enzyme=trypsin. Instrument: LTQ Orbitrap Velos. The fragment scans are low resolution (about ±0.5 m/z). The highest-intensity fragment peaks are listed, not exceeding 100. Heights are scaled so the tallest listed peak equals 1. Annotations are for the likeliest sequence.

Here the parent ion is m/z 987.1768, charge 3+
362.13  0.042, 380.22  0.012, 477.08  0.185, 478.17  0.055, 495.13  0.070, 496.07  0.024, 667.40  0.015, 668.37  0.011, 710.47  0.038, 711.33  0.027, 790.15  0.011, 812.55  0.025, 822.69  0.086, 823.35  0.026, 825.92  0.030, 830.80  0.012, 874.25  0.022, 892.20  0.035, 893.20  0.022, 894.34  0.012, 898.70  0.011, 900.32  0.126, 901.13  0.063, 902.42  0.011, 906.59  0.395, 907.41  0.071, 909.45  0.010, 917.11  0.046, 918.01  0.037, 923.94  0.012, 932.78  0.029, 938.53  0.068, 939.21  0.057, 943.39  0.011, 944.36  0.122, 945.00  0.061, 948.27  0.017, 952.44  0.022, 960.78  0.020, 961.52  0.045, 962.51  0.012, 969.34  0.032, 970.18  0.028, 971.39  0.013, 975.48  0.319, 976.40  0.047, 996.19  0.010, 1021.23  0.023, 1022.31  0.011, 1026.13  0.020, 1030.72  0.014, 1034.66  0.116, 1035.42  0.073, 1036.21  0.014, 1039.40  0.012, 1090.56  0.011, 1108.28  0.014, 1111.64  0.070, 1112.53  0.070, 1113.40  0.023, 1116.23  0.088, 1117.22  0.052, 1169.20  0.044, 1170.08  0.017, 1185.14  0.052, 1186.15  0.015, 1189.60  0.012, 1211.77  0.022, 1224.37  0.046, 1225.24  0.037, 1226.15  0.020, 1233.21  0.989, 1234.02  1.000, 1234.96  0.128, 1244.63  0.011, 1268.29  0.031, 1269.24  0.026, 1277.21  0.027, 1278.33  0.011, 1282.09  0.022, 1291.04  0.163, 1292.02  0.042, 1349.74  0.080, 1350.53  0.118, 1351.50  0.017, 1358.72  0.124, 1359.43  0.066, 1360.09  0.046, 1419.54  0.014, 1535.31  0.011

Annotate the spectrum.
1233.21 [y20^2] | 906.59 [y22^3 or b22^3] | 477.08 [b4-H2O] | 1291.04 [y21^2] | 1358.72 [b22^2] | 944.36 [y23^3] | 1034.66 [y17^2] | 1116.23 [y18^2] | 822.69 [y20^3] | 495.13 [b4] | 1359.43 [y22^2] | 478.17 [b4-H2O isotope] | 362.13 [b3-H2O] | 710.47 [y11^2] | 892.20 [b7] | 1277.21 [b21^2] | 812.55 [y13^2] | 496.07 [b4 isotope] | 893.20 [b7 isotope]

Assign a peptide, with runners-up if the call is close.
ELHDPHYFSPIGFPHKRPHFLYPK
Estimated confidence: 99%

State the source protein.
Clusterin (Clu, Q06890), residues 198 to 221.

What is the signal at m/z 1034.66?
That peak, m/z 1034.66, is y17^2: the last 17 residues (FSPIGFPHKRPHFLYPK), charge 2+.

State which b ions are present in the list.
b4, b7, b21 and b22.

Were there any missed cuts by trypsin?
Uncut after K16; total 1.